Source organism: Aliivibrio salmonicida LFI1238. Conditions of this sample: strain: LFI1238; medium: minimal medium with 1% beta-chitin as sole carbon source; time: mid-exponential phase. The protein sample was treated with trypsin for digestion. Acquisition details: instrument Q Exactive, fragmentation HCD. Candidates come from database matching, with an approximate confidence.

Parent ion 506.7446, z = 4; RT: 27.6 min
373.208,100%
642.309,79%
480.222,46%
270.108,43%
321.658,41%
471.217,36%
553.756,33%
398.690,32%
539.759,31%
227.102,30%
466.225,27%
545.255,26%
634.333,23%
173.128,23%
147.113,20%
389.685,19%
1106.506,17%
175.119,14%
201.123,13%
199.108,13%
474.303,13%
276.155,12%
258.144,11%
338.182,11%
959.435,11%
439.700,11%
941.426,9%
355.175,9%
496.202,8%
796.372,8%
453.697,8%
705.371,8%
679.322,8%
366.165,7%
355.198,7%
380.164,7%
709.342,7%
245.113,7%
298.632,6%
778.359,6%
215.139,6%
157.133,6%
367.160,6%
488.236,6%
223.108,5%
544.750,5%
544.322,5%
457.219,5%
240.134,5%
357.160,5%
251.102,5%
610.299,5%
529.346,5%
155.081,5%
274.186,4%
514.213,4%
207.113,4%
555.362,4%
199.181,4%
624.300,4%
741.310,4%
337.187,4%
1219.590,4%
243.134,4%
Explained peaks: {"y1": 147.113, "int. PG": 155.081, "a2": 173.128, "int. PE-CO": 199.108, "b2": 201.123, "int. SY-CO": 223.108, "int. PE": 227.102, "int. SY": 251.102, "y2-H2O": 258.144, "int. PGD": 270.108, "y2": 276.155, "y6(2+)": 321.658, "b3": 338.182, "b6(2+)": 355.175, "y3-H2O": 355.198, "int. PGDP": 367.160, "y3": 373.208, "b7-H2O(2+)": 389.685, "b7(2+)": 398.690, "b8(2+)": 480.222, "y4": 488.236, "int. PGDPE": 496.202, "b9-H2O(2+)": 544.750, "y5": 545.255, "b9(2+)": 553.756, "b10(2+)": 610.299, "y6-H2O": 624.300, "y6": 642.309, "b6": 709.342, "b7-H2O": 778.359, "b7": 796.372, "b8-H2O": 941.426, "b8": 959.435, "b9": 1106.506, "b10": 1219.590}
Sequences that fit:
- TVHSFHSYFLYPGDPEK (prob. 99%)
Chemical formula: C96H130N22O27 | Explained intensity: 71% | Backbone bonds with an ion: 13 of 16 | Protein: Acyl-CoA thioesterase 2 (tesB, B6EH71) | Position in protein: 56-72 | Neutral mass: 2022.949 Da | Residues whose order the peaks leave open: T1-V2, S4-H6
Probable co-eluting peptide: KAMFSNMAC[+57.0215]SLVR, charge 3, m/z 505.58; its peaks: y1 175.119, y2 274.186, y4 474.303, y5 634.333, b6 679.322, y6 705.371